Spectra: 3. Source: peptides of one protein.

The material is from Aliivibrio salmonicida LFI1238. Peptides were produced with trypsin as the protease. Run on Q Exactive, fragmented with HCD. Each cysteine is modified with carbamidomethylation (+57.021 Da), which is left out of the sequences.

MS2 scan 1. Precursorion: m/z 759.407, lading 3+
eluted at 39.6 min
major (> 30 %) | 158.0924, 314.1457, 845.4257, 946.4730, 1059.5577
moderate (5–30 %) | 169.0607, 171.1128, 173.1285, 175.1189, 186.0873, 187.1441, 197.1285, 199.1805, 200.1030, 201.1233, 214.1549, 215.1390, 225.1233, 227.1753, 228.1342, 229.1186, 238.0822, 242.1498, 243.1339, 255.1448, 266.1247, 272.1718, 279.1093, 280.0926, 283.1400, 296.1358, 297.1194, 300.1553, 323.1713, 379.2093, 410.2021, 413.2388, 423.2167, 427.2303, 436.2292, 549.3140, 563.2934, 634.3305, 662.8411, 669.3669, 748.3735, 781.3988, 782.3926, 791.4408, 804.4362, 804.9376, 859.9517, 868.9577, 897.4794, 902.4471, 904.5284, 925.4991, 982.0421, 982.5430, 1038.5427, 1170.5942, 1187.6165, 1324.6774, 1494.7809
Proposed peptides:
1) NAQLIELGIHQLTPGQYQPR [0.99]
Identified fragments: 175.12: y1 +R; 272.17: y2 +P; 563.29: y4 +YQ; 748.37: y6 +GQ; 845.43: y7 +P; 423.22: y7 2+; 946.47: y8 +T; 1059.56: y9 +L; 1187.62: y10 +Q; 1324.68: y11 +H; 662.84: y11 2+; 1494.78: y13 +GI; 804.44: y14 2+ +L; 868.96: y15 2+ +E; 925.50: y16 2+ +I; 982.04: y17 2+ +L; 186.09: b2 +NA; 314.15: b3 +Q; 427.23: b4 +L; 255.14: y2-NH3; 1170.59: y10-NH3; 859.95: y15-H2O 2+; 169.06: b2-NH3; 296.14: b3-H2O; 297.12: b3-NH3; 410.20: b4-NH3; 158.09: a2; 171.11: internal LG; 187.14: internal LT-CO; 197.13: internal LT-H2O; 199.18: internal LI-CO; 200.10: internal AQ; 214.15: internal QL-CO; 215.14: internal LT; 225.12: internal IE-H2O; 227.18: internal LI; 242.15: internal QL; 243.13: internal IE; 266.12: internal HQ; 283.14: internal PGQ; 300.16: internal ELG; 379.21: internal IHQ; 413.24: internal IELG; 436.23: internal GIHQ; 804.94: y14 2+ 13C; 982.54: y17 2+ 13C

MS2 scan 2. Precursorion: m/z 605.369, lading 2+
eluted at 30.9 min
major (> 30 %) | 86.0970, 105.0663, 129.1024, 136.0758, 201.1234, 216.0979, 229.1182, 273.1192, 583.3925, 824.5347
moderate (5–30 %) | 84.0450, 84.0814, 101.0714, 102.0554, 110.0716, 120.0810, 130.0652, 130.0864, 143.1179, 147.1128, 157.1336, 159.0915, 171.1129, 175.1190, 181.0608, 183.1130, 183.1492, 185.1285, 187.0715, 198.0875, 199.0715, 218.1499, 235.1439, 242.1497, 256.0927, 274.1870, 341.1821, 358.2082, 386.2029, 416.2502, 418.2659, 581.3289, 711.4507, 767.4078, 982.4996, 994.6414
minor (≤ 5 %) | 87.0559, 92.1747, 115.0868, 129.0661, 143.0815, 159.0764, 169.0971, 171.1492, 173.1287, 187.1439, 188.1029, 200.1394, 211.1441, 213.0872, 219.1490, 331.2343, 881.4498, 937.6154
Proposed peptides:
1) SQGIIQPIVVR [0.99]
Identified fragments: 175.12: y1 +R; 274.19: y2 +V; 583.39: y5 +PIV; 711.45: y6 +Q; 824.53: y7 +I; 937.62: y8 +I; 994.64: y9 +G; 216.10: b2 +SQ; 273.12: b3 +G; 386.20: b4 +I; 198.09: b2-H2O; 199.07: b2-NH3; 256.09: b3-NH3; 188.10: a2; 358.21: a4; 84.05: immonium Q-NH3; 86.10: immonium L/I; 101.07: immonium Q
Probable second peptide in the scan: VETNWYSLAK/2 at m/z 605.81, with 147.11: y1; 218.15: y2; 229.12: b2; 331.23: y3; 418.27: y4; 581.33: y5; 767.41: y6; 881.45: y7; 982.50: y8

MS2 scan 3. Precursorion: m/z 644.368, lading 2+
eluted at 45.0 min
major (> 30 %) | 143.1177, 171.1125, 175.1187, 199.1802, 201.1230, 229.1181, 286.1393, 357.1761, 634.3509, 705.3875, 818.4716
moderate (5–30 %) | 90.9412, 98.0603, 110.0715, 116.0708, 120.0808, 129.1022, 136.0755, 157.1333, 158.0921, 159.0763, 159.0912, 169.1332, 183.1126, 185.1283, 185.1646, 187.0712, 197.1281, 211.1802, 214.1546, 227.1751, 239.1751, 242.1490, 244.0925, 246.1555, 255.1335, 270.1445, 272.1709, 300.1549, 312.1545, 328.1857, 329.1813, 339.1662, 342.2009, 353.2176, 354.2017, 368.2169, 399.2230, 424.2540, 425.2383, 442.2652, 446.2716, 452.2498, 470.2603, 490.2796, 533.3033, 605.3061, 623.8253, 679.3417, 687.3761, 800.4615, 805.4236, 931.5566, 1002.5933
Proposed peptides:
1) GLDALLATSSLAR [0.99]
Identified fragments: 175.12: y1 +R; 246.16: y2 +A; 446.27: y4 +SL; 533.30: y5 +S; 634.35: y6 +T; 705.39: y7 +A; 818.47: y8 +L; 931.56: y9 +L; 1002.59: y10 +A; 171.11: b2 +GL; 286.14: b3 +D; 357.18: b4 +A; 470.26: b5 +L; 158.09: y1-NH3; 687.38: y7-H2O; 800.46: y8-H2O; 339.17: b4-H2O; 452.25: b5-H2O; 143.12: a2; 329.18: a4; 442.27: a5; 157.13: internal AL-CO; 159.08: internal DA-CO; 183.11: internal SL-H2O; 185.13: internal AL; 187.07: internal DA; 201.12: internal SL; 229.12: internal LD; 300.15: internal LDA
Probable second peptide in the scan: LIDIVEPTDKTVDALMR/3 at m/z 643.68, with 227.18: b2; 342.20: b3; 490.28: y4; 605.31: y5; 805.42: y7

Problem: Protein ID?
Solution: Probable chromosome-partitioning protein ParB (VSAL_I3067, B6EHU5).

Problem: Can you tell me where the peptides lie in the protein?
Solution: GLDALLATSSLAR (10-22), NAQLIELGIHQLTPGQYQPR (37-56), SQGIIQPIVVR (73-83).

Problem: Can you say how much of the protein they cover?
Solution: 44 of 294 residues covered (15%).